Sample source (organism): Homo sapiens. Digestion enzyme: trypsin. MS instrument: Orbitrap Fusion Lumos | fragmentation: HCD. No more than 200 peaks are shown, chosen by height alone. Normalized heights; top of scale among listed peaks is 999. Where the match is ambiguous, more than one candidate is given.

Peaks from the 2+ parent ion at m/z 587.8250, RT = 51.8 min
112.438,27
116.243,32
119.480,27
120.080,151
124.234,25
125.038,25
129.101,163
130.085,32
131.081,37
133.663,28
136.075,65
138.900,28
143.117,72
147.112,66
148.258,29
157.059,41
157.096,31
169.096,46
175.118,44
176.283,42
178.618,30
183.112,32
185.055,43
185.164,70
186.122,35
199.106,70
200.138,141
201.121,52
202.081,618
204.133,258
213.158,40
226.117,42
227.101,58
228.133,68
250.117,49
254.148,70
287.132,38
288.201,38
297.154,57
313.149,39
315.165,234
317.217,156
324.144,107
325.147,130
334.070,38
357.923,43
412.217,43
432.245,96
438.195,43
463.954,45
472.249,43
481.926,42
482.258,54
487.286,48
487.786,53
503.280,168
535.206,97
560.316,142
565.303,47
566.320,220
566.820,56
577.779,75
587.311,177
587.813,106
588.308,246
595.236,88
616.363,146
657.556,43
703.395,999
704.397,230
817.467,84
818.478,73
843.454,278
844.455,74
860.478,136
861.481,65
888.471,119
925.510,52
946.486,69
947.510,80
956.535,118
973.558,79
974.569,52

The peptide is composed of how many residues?
Its length is 11 residues.

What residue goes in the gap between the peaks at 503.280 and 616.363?
The gap comes to 113.083. The residue that fits is leucine or isoleucine (L/I), residue mass 113.084.

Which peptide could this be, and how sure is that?
SNLR[Deamidated]SLADIGK
Estimated confidence: strong, 90%
Lower-ranked matches: none close

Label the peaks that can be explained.
129.101: y1-H2O; 130.085: y1-NH3; 147.112: y1; 183.112: int SL-H2O; 185.055: b2-NH3; 186.122: y2-H2O; 200.138: int NL-CO; 201.121: int SL; 202.081: b2; 204.133: y2; 228.133: int NL; 297.154: b3-H2O; 315.165: b3; 317.217: y3; 432.245: y4; 472.249: b4; 487.286: y9^2+; 487.786: y9^2+ iso1; 503.280: y5; 616.363: y6; 703.395: y7; 704.397: y7 iso1; 843.454: y8-NH3; 844.455: y8-NH3 iso1; 860.478: y8; 861.481: y8 iso1; 956.535: y9-NH3; 973.558: y9; 974.569: y9 iso1